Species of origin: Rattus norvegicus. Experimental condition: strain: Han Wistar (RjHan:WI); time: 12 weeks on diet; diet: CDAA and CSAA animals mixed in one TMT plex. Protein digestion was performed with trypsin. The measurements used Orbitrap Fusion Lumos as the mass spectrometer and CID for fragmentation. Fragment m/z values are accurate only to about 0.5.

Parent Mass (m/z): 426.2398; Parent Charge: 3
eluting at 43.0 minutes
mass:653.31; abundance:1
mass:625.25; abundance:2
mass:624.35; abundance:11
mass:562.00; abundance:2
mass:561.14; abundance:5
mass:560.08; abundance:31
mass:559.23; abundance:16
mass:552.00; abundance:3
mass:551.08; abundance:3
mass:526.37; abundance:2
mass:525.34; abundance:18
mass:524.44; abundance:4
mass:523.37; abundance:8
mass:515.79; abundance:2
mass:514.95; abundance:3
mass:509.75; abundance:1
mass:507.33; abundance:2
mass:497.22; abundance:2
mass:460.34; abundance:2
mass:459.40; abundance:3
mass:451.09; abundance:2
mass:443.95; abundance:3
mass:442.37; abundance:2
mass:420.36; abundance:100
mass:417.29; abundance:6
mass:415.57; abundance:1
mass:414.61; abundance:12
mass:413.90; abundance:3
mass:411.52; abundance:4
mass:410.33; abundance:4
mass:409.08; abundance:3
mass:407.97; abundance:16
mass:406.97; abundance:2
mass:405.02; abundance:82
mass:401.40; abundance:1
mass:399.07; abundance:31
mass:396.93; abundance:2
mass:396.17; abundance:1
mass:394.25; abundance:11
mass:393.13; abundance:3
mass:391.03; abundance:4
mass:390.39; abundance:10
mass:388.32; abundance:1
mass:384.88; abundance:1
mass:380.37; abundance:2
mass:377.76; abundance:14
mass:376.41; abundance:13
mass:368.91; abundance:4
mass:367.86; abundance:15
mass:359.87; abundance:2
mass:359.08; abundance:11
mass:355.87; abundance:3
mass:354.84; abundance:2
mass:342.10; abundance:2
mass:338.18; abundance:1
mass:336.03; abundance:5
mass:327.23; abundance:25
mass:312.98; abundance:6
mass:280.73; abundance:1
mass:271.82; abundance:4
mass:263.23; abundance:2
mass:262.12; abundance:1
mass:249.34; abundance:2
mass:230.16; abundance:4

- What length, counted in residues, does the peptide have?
  It has 7 residues.

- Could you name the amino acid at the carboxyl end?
  K, lysine.

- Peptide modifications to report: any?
  Yes, the peptide carries a TMT 6/10/11-plex tag on the N-terminus, oxidation on M6 and a TMT 6/10/11-plex tag on K7.

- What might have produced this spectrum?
  [TMT6plex]-ASHQTM[Oxidation]K[TMT6plex]
Confidence: 95%

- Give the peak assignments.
  327.23: b4++, 367.86: y4-H2O++, 376.41: y1+, 377.76: b5++, 420.36: precursor-H2O+++, 523.37: y2+, 524.44: y2+ isotope, 525.34: b3+, 526.37: b3+ isotope, 624.35: y3+, 625.25: y3+ isotope